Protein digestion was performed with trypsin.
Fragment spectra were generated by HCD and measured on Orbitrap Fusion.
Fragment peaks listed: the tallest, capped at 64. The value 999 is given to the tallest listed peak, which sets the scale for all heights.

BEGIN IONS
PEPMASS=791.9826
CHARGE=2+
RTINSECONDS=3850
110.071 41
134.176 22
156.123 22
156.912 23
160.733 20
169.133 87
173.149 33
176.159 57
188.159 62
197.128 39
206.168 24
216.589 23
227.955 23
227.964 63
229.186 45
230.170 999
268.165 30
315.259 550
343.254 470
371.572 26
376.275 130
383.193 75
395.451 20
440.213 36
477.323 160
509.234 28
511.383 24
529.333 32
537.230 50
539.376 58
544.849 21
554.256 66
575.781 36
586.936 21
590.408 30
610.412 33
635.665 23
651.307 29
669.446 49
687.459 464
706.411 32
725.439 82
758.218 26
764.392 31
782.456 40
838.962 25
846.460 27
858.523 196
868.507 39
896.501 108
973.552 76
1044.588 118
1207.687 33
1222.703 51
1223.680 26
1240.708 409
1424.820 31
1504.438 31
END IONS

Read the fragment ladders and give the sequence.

The 2+ precursor at m/z 791.9826 corresponds to a neutral mass of 1581.951 Da.

y series | from C-terminus | start H2O + H+ (19.018):
y1 376.275: +357.257 = K(+229.16)
y2 477.323: +101.048 = T
y3 590.408: +113.085 = L/I
y4 687.459: +97.051 = P
y6 858.523: +171.064 = a mass that would fit G + N
y7 973.552: +115.029 = D
y8 1044.588: +71.036 = A
y10 1240.708: +196.120 = a mass that would fit P + V
Between the last y ion and the whole peptide (MH+): 342.25 = L/I with the terminal +229.16

Take a proton (1.007) as the start and read the b series from the N-terminus:
b1 343.254: +342.247 = L/I with the terminal +229.16
b3 539.376: +196.122 = a mass that would fit P + V
b4 610.412: +71.036 = A
b5 725.439: +115.027 = D
b6 782.456: +57.017 = G
b7 896.501: +114.045 = N
b 1207.687: +311.186 = a gap of unknown composition
Gap between the last b ion and the whole peptide (MH+, less water): 357.26 = K(+229.16)

Together the steps give (+229.16)-L{196.122}ADGNPLTK(+229.16), with each open stretch written as its mass. L is written for L/I.

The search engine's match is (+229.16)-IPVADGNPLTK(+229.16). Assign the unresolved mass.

PV accounts for the 196.122 gap (calc. 196.121).
Total: 1581.950 Da calculated, 1581.951 Da from the precursor.

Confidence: 99%
Fragment assignments:
- y1, 376.275
- y2, 477.323
- y3, 590.408
- y4, 687.459
- y6, 858.523
- y7, 973.552
- y8, 1044.588
- y10, 1240.708
- b1, 343.254
- b3, 539.376
- b4, 610.412
- b5, 725.439
- b6, 782.456
- b7, 896.501
- b10, 1207.687
- y4-H2O, 669.446
- y10-H2O, 1222.703
- y10-NH3, 1223.680
- a1, 315.259
- a3, 511.383
- a7, 868.507
- internal PV-CO, 169.133
- internal PV, 197.128
- internal PVA, 268.165
- internal PVAD, 383.193
- internal PVADG, 440.213
- internal PVADGN, 554.256
- intact tag, 230.170